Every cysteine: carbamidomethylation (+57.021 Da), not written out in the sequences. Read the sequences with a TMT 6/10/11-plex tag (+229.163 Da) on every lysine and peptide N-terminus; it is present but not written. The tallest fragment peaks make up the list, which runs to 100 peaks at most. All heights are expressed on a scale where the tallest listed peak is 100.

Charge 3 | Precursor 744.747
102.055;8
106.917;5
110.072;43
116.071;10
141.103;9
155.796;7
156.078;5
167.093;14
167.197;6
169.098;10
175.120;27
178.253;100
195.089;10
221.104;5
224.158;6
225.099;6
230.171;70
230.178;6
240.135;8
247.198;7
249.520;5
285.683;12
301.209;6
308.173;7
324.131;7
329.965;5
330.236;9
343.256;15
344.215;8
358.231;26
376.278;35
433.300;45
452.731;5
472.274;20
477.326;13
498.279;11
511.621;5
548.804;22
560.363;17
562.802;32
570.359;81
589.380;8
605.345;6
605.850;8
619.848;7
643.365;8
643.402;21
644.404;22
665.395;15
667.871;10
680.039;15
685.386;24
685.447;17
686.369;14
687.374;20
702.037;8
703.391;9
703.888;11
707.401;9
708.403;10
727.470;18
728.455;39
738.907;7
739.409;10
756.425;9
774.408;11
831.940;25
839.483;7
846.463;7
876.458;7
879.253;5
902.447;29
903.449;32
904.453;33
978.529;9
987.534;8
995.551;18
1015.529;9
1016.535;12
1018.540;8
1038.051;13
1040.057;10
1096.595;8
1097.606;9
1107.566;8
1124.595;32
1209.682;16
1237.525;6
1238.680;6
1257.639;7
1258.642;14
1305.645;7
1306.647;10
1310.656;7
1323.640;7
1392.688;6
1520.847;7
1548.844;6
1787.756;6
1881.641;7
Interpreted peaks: {"y1 +K": 376.278, "y2 +G": 433.300, "y3 +H": 570.359, "y3++": 285.683, "y4 +N(+0.98)": 685.386, "y5 +A": 756.425, "b1 +Q": 358.231, "b7": 995.551, "b7++": 498.279, "b8 +E": 1124.595, "b8++": 562.802, "b10++ +IP": 667.871, "b11++ +A": 703.391, "b12++ +A": 738.907, "b14++ +AN(+0.98)": 831.940, "b4-NH3": 665.395, "b7-NH3": 978.529, "b8-NH3": 1107.566, "a1": 330.236, "a8": 1096.595, "internal-PAA": 240.135, "internal-AN(+0.98)H": 324.131, "imm(E)": 102.055, "imm(H)": 110.072, "cleaved tag": 230.171, "b11++ 13C": 703.888, "b12++ 13C": 739.409, "a8 13C": 1097.606}
Suggested sequence: QPARPSEEIPAAAN(+0.98)HGK [very strong, 99%]
Theoretical neutral mass: 2231.2064 Da | Explained intensity: 40% | Protein: Polymer-forming cytoskeletal protein (Dhaf_4436, B8FVN9) | Location: 127-143 | Precursor neutral mass: 2231.219 Da | Residues the ladder does not order: P2-E7, I9-P10

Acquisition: Sample: Desulfitobacterium hafniense DCB-2. Recorded for this sample: strain: DCB-2; material: cells; extract: OFF-Gel peptide fraction; fraction: 05. Protein cleavage by trypsin. These are HCD spectra acquired on Orbitrap Fusion Lumos.